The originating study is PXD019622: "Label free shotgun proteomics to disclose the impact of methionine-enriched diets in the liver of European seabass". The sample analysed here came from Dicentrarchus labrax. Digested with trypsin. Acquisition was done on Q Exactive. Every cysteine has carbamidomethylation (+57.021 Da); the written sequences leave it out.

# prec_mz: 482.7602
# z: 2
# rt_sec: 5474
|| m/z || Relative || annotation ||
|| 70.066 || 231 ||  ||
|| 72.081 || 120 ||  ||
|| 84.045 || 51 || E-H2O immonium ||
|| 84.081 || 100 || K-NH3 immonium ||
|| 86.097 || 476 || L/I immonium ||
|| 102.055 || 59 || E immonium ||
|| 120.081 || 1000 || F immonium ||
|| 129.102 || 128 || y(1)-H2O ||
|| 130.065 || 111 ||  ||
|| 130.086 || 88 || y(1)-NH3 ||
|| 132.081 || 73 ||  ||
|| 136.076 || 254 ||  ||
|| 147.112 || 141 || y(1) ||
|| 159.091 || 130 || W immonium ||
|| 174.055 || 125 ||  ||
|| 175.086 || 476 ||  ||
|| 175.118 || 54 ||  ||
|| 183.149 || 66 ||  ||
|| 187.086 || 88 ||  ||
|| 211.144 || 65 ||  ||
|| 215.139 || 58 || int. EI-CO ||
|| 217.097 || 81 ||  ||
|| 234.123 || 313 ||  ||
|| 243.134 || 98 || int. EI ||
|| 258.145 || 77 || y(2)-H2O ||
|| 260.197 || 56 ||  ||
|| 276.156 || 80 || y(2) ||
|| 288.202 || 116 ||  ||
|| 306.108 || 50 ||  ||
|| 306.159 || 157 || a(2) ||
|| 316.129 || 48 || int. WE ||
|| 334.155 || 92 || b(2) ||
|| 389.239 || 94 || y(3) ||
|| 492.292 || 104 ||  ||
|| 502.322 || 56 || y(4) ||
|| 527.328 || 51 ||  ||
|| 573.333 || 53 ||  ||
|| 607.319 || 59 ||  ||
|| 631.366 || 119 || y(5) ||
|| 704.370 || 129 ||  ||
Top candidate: FWEIIEK
ID confidence: 99%
PTMs: none
Molecular formula: C48H69N9O12
Theoretical neutral mass: 963.5066 Da
Error: -0.7 ppm
Intensity explained: 53%
Cleavages seen: 5 of 6
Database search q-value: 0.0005
Organism: Dicentrarchus labrax
Residues whose order the peaks leave open: F1-W2